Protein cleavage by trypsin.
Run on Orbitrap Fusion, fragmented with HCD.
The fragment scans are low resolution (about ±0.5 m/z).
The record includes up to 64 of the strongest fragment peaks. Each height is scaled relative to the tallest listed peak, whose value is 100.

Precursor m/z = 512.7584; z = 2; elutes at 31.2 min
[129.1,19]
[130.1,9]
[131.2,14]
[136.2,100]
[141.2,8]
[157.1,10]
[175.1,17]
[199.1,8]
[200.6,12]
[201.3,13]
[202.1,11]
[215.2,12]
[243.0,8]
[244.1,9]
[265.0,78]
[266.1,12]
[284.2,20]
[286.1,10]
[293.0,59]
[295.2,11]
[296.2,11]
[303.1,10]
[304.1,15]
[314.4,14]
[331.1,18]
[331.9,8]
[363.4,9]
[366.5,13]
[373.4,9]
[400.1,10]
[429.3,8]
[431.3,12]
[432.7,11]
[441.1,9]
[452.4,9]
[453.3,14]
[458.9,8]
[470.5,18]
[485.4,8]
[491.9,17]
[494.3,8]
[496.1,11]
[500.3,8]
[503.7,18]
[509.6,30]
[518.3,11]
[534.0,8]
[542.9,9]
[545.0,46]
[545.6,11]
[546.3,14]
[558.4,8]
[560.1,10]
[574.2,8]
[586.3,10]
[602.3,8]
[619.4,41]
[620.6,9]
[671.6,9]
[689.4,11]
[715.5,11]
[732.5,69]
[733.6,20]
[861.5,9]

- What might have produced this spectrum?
  YELTSFHK - 99%

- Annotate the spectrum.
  {"265.0": "a2", "732.5": "y6", "293.0": "b2", "619.4": "y5", "733.6": "y6 iso1", "284.2": "y2", "129.1": "y1-18", "503.7": "prec-18^2+", "431.3": "y3", "518.3": "y4", "620.6": "y5 iso1", "861.5": "y7"}